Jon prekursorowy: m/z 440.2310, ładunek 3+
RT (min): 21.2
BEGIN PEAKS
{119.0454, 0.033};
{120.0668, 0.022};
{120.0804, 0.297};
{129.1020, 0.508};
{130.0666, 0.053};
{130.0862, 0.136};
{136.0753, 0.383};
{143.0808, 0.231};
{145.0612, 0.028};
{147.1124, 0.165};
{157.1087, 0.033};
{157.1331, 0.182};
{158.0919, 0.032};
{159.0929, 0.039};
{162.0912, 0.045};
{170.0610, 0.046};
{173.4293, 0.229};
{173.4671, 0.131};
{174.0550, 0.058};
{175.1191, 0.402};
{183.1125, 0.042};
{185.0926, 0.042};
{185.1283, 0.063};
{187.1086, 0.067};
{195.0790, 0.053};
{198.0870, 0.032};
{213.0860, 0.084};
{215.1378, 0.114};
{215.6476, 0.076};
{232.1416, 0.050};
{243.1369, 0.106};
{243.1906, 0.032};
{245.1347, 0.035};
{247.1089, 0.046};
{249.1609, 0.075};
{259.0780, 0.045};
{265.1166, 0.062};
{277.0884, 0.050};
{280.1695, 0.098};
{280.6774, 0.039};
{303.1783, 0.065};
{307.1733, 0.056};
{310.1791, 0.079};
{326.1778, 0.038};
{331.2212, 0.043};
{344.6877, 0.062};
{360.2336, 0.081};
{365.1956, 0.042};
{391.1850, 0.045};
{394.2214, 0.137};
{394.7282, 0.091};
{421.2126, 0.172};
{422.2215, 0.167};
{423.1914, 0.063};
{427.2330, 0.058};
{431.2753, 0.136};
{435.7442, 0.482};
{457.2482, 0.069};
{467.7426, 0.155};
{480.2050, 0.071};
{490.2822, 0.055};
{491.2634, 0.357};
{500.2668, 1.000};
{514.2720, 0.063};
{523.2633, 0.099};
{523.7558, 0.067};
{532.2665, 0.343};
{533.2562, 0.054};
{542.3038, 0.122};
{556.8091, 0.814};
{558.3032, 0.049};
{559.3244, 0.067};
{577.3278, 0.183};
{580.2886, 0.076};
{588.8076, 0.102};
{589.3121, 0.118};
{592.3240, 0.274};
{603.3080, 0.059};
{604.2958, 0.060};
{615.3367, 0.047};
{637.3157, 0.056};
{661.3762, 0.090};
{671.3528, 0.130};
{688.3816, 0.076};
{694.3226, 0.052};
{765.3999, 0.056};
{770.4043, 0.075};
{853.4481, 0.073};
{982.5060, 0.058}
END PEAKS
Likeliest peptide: AAIEM(+15.99)VEEVRR
P(correct): 0.99
Next best: none close
Calculated mass: 1317.6711 Da
Error: +0.1 ppm
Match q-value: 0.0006
Marked peaks: b2 143.0808; y1-H2O 157.1087; y1-NH3 158.0919; y1 175.1191; y3(2+) 215.6476; y4(2+) 280.1695; y2 331.2212; y5(2+) 344.6877; y6(2+) 394.2214; y7-CH4SO(2+) 435.7442; y7(2+) 467.7426; y8-CH4SO(2+) 500.2668; y8-H2O(2+) 523.2633; y8-NH3(2+) 523.7558; y8(2+) 532.2665; y4-NH3 542.3038; y9-CH4SO(2+) 556.8091; y4 559.3244; y9-NH3(2+) 580.2886; y9(2+) 588.8076; y9(2+) M+1 589.3121; y5-NH3 671.3528; y5 688.3816; y6-NH3 770.4043

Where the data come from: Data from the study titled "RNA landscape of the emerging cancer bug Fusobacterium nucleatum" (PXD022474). The analysed material came from Fusobacterium nucleatum subsp. nucleatum ATCC 23726. The peptides result from digestion with trypsin. The spectra come from Orbitrap Fusion, and fragmentation was by HCD.